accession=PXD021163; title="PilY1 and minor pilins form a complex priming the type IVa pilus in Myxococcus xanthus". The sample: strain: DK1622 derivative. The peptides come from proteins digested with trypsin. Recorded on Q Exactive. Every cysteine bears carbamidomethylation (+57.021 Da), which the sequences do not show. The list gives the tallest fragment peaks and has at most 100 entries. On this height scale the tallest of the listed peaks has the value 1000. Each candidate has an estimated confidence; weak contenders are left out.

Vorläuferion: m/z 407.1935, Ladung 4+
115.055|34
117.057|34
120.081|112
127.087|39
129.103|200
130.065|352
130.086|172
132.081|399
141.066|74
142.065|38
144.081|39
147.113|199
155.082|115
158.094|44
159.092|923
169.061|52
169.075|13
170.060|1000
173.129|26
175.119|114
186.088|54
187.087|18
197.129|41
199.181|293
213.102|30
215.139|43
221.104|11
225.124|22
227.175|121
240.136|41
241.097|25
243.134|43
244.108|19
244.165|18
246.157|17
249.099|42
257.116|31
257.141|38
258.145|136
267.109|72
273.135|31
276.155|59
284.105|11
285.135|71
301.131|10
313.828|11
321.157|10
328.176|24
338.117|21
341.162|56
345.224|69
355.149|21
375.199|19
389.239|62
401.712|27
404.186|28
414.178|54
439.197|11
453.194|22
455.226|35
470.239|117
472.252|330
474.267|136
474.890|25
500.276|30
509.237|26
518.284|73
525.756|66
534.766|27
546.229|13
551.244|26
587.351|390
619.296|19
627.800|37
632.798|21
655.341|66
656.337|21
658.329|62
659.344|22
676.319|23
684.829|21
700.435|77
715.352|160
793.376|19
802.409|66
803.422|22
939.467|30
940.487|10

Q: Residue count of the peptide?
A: Number of residues: 12.

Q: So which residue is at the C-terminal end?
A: The residue is lysine (K).

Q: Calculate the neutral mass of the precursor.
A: 1624.745 Da, calculated as (m/z − 1.00728) × 4.

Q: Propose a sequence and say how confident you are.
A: WANWEHFHELEK, probability 0.99

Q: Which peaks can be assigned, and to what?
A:
- 159.092: imm. W
- 129.103: y1-H2O
- 147.113: y1
- 130.086: y1-NH3
- 258.145: y2-H2O
- 470.239: y7 2+
- 120.081: imm. F
- 518.284: y4
- 655.341: y5
- 525.756: y8-H2O 2+
- 802.409: y6
- 389.239: y3
- 276.155: y2
- 414.178: int(EHF)
- 627.800: y9 2+
- 939.467: y7
- 500.276: y4-H2O
- 401.712: y6 2+
- 534.766: y8 2+
- 509.237: int(HELE)
- 328.176: y5 2+
- 676.319: y10-NH3 2+
- 684.829: y10 2+
- 619.296: y9-NH3 2+
- 546.229: b8-NH3 2+
- 313.828: y7 3+

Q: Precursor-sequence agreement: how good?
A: The error is +1.6 ppm, given a calculated m/z of 407.1928.

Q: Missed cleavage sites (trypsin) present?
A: It has none.